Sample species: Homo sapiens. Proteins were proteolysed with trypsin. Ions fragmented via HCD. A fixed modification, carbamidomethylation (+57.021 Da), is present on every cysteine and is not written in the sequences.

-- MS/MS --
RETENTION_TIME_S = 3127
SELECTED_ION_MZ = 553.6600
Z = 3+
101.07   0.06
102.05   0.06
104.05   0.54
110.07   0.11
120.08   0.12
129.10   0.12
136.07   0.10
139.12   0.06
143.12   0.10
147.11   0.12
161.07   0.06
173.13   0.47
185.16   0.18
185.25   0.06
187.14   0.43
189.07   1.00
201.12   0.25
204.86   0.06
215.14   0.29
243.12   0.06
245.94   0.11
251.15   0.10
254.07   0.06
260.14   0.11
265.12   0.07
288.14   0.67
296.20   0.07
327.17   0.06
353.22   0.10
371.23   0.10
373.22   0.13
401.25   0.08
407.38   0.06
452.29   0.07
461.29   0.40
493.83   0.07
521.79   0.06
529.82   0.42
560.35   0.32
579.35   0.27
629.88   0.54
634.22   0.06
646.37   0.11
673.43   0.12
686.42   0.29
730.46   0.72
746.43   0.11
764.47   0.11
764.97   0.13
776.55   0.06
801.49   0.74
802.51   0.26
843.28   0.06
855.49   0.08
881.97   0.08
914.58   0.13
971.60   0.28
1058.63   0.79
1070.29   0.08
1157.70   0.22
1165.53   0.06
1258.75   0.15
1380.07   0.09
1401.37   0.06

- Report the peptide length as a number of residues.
  17 residues.

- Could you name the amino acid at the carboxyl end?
  Lysine, symbol K.

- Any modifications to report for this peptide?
  None to report.

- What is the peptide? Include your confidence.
  1. MGVITVSGLAGLVSARK (confidence 0.99)

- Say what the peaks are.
  104.05 = immonium M, 129.10 = y1-H2O, 147.11 = y1, 161.07 = a2, 173.13 = internal-TV-CO, 187.14 = internal-IT-CO, 189.07 = b2, 201.12 = internal-TV, 215.14 = internal-IT, 260.14 = a3, 288.14 = b3, 371.23 = internal-GVIT, 401.25 = y8^2, 461.29 = y4, 529.82 = y11^2, 560.35 = y5, 579.35 = y12^2, 629.88 = y13^2, 673.43 = y6, 686.42 = y14^2, 730.46 = y7, 764.47 = y16^2, 764.97 = y16^2+i, 801.49 = y8, 914.58 = y9, 971.60 = y10, 1058.63 = y11, 1157.70 = y12, 1258.75 = y13